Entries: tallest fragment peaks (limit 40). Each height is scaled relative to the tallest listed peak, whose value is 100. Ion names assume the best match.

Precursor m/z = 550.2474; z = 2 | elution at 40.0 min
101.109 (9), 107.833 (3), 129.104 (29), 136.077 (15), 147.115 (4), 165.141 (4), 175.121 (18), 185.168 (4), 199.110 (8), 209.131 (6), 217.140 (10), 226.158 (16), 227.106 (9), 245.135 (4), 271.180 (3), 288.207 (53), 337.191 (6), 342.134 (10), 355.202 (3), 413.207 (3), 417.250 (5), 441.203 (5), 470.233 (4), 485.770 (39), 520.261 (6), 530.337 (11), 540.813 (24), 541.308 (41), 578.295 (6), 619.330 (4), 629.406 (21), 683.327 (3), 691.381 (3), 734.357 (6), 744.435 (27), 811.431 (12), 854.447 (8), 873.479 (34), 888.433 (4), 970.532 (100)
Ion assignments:
m/z 175.121: y1
m/z 520.261: y4
m/z 619.330: y5
m/z 734.357: y6
m/z 136.077: immonium Y
Shortlist:
1. DSYDVMVDR (90%)
Modifications: none | Mass error: +13.7 ppm | Explained intensity: 8% | Cleavages seen: 4 of 8 | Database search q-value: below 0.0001 | Protein: Sporulation initiation inhibitor protein Soj (KII88_02685, A0AB35FXS4) | Order not fixed by the main ion series: D1-Y3, M6-D8

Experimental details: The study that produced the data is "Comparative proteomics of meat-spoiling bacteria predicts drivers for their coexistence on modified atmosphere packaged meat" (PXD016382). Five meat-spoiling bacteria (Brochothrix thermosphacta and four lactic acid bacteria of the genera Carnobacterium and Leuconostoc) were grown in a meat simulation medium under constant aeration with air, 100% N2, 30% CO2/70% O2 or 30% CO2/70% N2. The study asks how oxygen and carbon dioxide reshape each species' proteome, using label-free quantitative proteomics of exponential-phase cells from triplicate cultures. Experimental condition: material: bacterial cells; medium: meat simulation medium; time: exponential growth phase. The enzyme used for digestion was trypsin. The instrument was Q Exactive HF-X, and the fragmentation method was HCD.